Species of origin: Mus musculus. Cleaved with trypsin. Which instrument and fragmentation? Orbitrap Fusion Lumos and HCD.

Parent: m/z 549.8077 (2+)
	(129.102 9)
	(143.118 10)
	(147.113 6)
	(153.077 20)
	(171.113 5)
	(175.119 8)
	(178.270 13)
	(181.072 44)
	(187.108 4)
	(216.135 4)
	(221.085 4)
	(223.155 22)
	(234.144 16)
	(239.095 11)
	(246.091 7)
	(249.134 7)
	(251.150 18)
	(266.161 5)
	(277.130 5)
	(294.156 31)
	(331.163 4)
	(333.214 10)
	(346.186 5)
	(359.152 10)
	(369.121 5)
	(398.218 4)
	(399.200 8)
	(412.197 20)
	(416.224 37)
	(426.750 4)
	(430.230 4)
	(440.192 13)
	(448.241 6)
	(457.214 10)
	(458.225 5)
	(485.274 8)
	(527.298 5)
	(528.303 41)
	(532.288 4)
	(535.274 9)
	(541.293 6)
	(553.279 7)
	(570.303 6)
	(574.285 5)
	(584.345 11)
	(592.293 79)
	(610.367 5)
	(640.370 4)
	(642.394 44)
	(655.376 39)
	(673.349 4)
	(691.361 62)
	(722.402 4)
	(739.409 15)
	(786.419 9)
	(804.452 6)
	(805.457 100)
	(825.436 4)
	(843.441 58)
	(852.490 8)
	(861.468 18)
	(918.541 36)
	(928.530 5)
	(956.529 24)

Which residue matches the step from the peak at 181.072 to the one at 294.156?
The difference is 113.084, which corresponds to leucine or isoleucine (L/I), residue mass 113.084.

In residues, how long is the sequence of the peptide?
Residue count: 9.

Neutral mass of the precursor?
It is 1097.601 Da, since (m/z − 1.00728) × 2 gives that value.

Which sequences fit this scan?
(+43.01)-HIYLLPSGR
Match confidence: 0.85
Alternatives: none

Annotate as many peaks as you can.
a1	153.077
y1	175.119
b1	181.072
a2	266.161
b2	294.156
y4-H2O	398.218
y4-NH3	399.200
y4	416.224
precursor-NH3++	541.293
b4	570.303
y6	642.394
y7	805.457
y8	918.541

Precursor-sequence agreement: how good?
Compared with the calculated m/z (549.8064), the error amounts to +2.4 ppm.

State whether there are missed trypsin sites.
None.

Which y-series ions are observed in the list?
y1, y4, y6, y7 and y8.